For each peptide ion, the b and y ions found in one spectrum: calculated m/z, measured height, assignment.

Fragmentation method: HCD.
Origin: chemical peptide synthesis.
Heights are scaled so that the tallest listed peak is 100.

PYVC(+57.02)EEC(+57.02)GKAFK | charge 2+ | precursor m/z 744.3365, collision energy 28
  [261.123] 100 <b2>
  [1128.481] 95 <y9>
  [1227.550] 80 <y10>
  [614.278] 46 <y10++>
  [360.192] 39 <b3>
  [695.810] 36 <y11++>
  [968.451] 26 <y8>
  [294.181] 20 <y2>
  [365.218] 20 <y3>
  [839.408] 19 <y7>
  [710.365] 18 <y6>
  [1194.492] 15 <b10>
  [147.113] 14 <y1>
  [564.744] 14 <y9++>
  [597.750] 13 <b10++>
  [671.284] 12 <b11++>
  [1341.560] 12 <b11>
  [1390.613] 12 <y11>
  [778.308] 11 <b6>
  [1123.455] 11 <b9>
  [520.222] 9 <b4>
  [550.335] 9 <y5>
  [649.265] 8 <b5>
  [938.338] 5 <b7>
  [493.313] 3 <y4>

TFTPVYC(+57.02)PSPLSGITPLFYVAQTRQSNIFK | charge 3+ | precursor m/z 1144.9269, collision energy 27
  [1282.697] 100 <y23++>
  [1362.713] 36 <y24++>
  [1190.655] 25 <y21++>
  [249.123] 21 <b2>
  [869.386] 18 <b7>
  [1444.244] 18 <y25++>
  [709.356] 16 <b6>
  [350.171] 15 <b3>
  [546.292] 15 <b5>
  [1042.070] 8 <y18++>
  [1192.643] 8 <y10>
  [1542.305] 8 <y27++>
  [1085.586] 7 <y19++>
  [294.181] 5 <y2>
  [906.494] 5 <y15++>
  [957.018] 5 <y16++>
  [1234.171] 5 <y22++>
  [1811.980] 5 <y15>
  [147.113] 3 <y1>
  [1121.606] 3 <y9>
  [1454.775] 3 <y12>
  [1493.778] 3 <y26++>
  [736.399] 2 <y6>
  [993.548] 2 <y8>
  [1013.560] 2 <y17++>
  [1601.844] 2 <y13>
  [1913.028] 2 <y16>

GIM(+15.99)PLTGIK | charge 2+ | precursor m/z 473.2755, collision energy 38
  [628.403] 100 <y6>
  [171.113] 77 <b2>
  [418.266] 60 <y4>
  [147.113] 59 <y1>
  [317.218] 37 <y3>
  [531.350] 20 <y5>
  [775.438] 17 <y7>
  [318.148] 14 <b3>
  [260.197] 12 <y2>
  [314.705] 5 <y6++>
  [388.223] 3 <y7++>

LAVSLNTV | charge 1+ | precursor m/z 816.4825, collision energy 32
  [185.128] 100 <b2>
  [371.229] 74 <b4>
  [284.197] 50 <b3>
  [333.177] 28 <y3>
  [219.134] 22 <y2>
  [484.313] 22 <b5>
  [699.404] 22 <b7>
  [598.356] 18 <b6>
  [533.293] 8 <y5>
  [446.261] 7 <y4>
  [632.361] 7 <y6>
  [118.086] 4 <y1>

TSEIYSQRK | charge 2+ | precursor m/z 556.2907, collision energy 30
  [681.368] 100 <y5>
  [794.452] 43 <y6>
  [318.130] 37 <b3>
  [518.305] 32 <y4>
  [923.495] 30 <y7>
  [147.113] 29 <y1>
  [189.087] 21 <b2>
  [462.251] 20 <y7++>
  [505.767] 14 <y8++>
  [341.188] 12 <y5++>
  [397.730] 11 <y6++>
  [431.214] 9 <b4>
  [431.272] 5 <y3>
  [1010.527] 3 <y8>

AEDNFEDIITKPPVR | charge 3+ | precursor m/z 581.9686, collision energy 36
  [468.293] 100 <y4>
  [697.436] 61 <y6>
  [810.520] 44 <y7>
  [201.087] 29 <b2>
  [596.388] 22 <y5>
  [1038.631] 22 <y9>
  [923.604] 14 <y8>
  [175.119] 13 <y1>
  [1167.673] 12 <y10>
  [371.240] 8 <y3>
  [519.819] 8 <y9++>
  [316.114] 7 <b3>
  [405.763] 7 <y7++>
  [462.305] 7 <y8++>
  [584.340] 7 <y10++>
  [657.874] 7 <y11++>
  [234.650] 4 <y4++>
  [186.124] 3 <y3++>
  [772.409] 3 <y13++>
  [349.221] 2 <y6++>
  [714.896] 2 <y12++>

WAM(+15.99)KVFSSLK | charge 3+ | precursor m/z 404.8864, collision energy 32
  [581.329] 100 <y5>
  [147.113] 75 <y1>
  [434.261] 69 <y4>
  [680.398] 52 <y6>
  [808.493] 37 <y7>
  [260.197] 30 <y2>
  [347.229] 28 <y3>
  [513.786] 17 <y9++>
  [478.268] 16 <y8++>
  [404.750] 13 <y7++>
  [258.124] 5 <b2>
  [405.159] 5 <b3>
  [291.168] 3 <y5++>
  [632.323] 3 <b5>
  [340.703] 1 <y6++>

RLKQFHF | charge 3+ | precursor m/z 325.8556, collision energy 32
  [303.145] 100 <y2>
  [270.192] 85 <b2>
  [398.287] 51 <b3>
  [166.086] 47 <y1>
  [450.214] 15 <y3>
  [405.740] 13 <b6++>
  [263.677] 9 <b4++>
  [526.346] 8 <b4>
  [673.414] 8 <b5>

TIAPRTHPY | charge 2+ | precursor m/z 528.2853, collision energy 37
  [279.134] 100 <y2>
  [777.437] 73 <b7>
  [841.432] 71 <y7>
  [770.394] 35 <y6>
  [215.139] 25 <b2>
  [640.378] 9 <b6>
  [421.219] 7 <y7++>
  [539.330] 5 <b5>
  [182.081] 4 <y1>
  [286.176] 3 <b3>
  [385.701] 3 <y6++>
  [954.516] 3 <y8>
  [389.222] 2 <b7++>
  [477.761] 2 <y8++>
  [673.342] 2 <y5>